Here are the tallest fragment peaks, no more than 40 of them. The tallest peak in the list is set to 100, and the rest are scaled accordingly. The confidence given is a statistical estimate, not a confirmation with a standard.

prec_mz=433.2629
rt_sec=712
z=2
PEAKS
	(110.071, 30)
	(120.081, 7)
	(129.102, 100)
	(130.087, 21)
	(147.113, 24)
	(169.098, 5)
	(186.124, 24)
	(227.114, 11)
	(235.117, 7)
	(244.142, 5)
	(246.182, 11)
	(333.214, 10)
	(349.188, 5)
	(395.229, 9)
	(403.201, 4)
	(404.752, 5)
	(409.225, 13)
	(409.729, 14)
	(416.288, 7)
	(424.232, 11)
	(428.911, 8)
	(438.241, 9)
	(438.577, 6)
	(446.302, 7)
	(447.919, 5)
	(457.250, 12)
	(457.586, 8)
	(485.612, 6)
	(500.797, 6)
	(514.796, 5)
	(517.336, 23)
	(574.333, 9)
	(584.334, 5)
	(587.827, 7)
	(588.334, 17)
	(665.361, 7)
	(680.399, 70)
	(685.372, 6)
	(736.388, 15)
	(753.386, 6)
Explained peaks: 147.113 y1 +K, 246.182 y2 +V, 333.214 y3 +S, 446.302 y4 +L, 517.336 y5 +A, 680.399 y6 +Y, 404.752 y7++ +K, 186.124 b2 +GK, 349.188 b3 +Y, 129.102 y1-H2O, 130.087 y1-NH3, 169.098 b2-NH3, 403.201 b4-NH3
Best candidate: GKYALSVK (99%)
Molecular formula: C40H68N10O11 | Share of listed intensity explained: 55% | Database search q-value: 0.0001 | Source protein: Transcription elongation factor Spt4 (rpoE2, Q6M031) | Position in protein: 51-58 | Protein's organism: Methanococcus maripaludis | Neutral mass: 864.511 Da | Order not fixed by the main ion series: none

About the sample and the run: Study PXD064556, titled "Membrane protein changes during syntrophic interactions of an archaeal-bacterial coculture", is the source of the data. The study's record names Nitratidesulfovibrio vulgaris str. Hildenborough and Methanococcus maripaludis S2. Recorded for this sample: treatment: monoculture; material: whole cells; medium: CCMA medium, anaerobic, 37 °C; time: stationary phase. Proteolytic enzyme: trypsin. Spectra were recorded on Orbitrap Exploris 480 using HCD fragmentation.